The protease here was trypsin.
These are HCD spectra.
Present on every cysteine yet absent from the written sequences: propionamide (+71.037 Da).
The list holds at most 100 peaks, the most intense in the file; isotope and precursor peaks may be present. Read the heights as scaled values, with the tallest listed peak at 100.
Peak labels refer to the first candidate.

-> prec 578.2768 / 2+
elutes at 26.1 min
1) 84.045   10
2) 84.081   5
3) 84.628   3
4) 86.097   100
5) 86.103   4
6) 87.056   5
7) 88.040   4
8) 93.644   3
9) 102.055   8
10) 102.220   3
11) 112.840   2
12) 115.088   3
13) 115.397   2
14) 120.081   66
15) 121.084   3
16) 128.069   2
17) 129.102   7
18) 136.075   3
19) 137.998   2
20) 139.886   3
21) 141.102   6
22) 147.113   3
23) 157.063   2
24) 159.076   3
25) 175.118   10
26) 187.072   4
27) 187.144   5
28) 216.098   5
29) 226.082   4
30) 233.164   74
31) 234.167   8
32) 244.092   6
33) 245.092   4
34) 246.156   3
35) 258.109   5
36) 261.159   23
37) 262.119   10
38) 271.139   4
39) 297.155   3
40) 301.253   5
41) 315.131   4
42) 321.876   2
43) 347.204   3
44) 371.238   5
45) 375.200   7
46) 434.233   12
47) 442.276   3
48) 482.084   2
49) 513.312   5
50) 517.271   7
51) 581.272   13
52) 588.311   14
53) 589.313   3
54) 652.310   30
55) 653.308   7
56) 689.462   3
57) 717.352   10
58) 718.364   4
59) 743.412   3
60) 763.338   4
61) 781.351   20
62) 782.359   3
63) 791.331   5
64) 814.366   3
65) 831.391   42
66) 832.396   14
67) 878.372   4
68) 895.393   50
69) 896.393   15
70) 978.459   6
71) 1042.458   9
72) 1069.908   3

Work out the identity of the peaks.
84.05 [immonium E-H2O], 86.10 [immonium L/I], 87.06 [immonium N], 102.06 [immonium E], 120.08 [immonium F], 121.08 [immonium F isotope], 175.12 [y1], 216.10 [int. NE-CO], 226.08 [int. NE-H2O], 233.16 [a2], 234.17 [a2 isotope], 244.09 [int. NE], 246.16 [y2], 261.16 [b2], 262.12 [int. FN], 315.13 [int. NEA], 347.20 [y3], 375.20 [b3], 434.23 [y4], 517.27 [y5-CH4SO], 581.27 [y5], 588.31 [y6-CH4SO], 589.31 [y6-CH4SO isotope], 652.31 [y6], 653.31 [y6 isotope], 717.35 [y7-CH4SO], 763.34 [y7-H2O], 781.35 [y7], 782.36 [y7 isotope], 791.33 [b7-H2O], 831.39 [y8-CH4SO], 832.40 [y8-CH4SO isotope], 878.37 [y8-NH3], 895.39 [y8], 896.39 [y8 isotope], 978.46 [y9-CH4SO], 1042.46 [y9]

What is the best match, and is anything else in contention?
IFNEAM[Oxidation]STAR [almost certain]